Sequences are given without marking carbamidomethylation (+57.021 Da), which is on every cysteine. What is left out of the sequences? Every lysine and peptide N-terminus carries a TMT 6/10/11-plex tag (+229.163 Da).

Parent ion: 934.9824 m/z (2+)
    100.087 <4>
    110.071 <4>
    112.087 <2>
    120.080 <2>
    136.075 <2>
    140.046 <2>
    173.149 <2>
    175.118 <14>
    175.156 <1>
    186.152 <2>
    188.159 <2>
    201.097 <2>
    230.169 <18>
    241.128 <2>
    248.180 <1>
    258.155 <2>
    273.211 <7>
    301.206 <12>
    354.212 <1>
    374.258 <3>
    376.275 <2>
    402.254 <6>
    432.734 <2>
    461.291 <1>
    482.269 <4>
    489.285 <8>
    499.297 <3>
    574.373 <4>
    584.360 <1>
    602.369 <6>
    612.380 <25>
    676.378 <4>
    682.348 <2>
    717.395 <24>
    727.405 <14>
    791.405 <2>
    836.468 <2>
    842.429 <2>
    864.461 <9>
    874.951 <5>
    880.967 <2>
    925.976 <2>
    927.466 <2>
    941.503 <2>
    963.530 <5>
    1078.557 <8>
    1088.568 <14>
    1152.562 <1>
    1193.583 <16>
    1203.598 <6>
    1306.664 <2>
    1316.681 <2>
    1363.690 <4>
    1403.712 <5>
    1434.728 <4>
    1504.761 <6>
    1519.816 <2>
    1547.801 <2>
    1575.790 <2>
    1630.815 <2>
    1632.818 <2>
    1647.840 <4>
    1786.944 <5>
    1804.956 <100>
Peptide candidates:
1. ATSIDFVDDLGAIM[Oxidation]R: near certain
Mods: oxidation on M14; Formula: C78[13C]4H134N19[15N]O27S; Calculated monoisotopic mass: 1867.9553 Da; Precursor mass error: -2.7 ppm; Matched intensity: 61%; Bond coverage: 14 of 14; Taxon: Nematostella vectensis; Precursor neutral mass: 1867.950 Da; Peptide ends: one end was not made by the enzyme; Stretches of unproven order: none
Peaks accounted for: [(612.380, "y6-CH4SO"), (717.395, "b5"), (230.169, "intact tag"), (1193.583, "b9"), (727.405, "y7-CH4SO"), (1088.568, "y10-CH4SO"), (175.118, "y1"), (301.206, "b1"), (864.461, "b6"), (489.285, "b3"), (1078.557, "b8"), (273.211, "a1"), (1504.761, "y14-CH4SO"), (602.369, "b4"), (402.254, "b2"), (1203.598, "y11-CH4SO"), (963.530, "b7"), (1403.712, "y13-CH4SO"), (1434.728, "b12"), (676.378, "y6"), (1363.690, "b11"), (574.373, "a4"), (499.297, "y5-CH4SO"), (374.258, "a2"), (120.080, "imm. F"), (1519.816, "a13"), (1316.681, "y12-CH4SO"), (925.976, "p-H2O++"), (842.429, "y8-CH4SO"), (1306.664, "b10"), (258.155, "y2-CH4SO"), (941.503, "y9-CH4SO"), (791.405, "y7"), (112.087, "imm. R-NH3"), (1547.801, "b13"), (836.468, "a6"), (461.291, "a3"), (584.360, "b4-H2O"), (1152.562, "y10")]

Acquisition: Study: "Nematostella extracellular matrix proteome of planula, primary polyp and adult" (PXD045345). Organism: Nematostella vectensis. Sample conditions: material: decellularized mesoglea (extracellular matrix). The peptides result from digestion with trypsin. The data come from Q Exactive.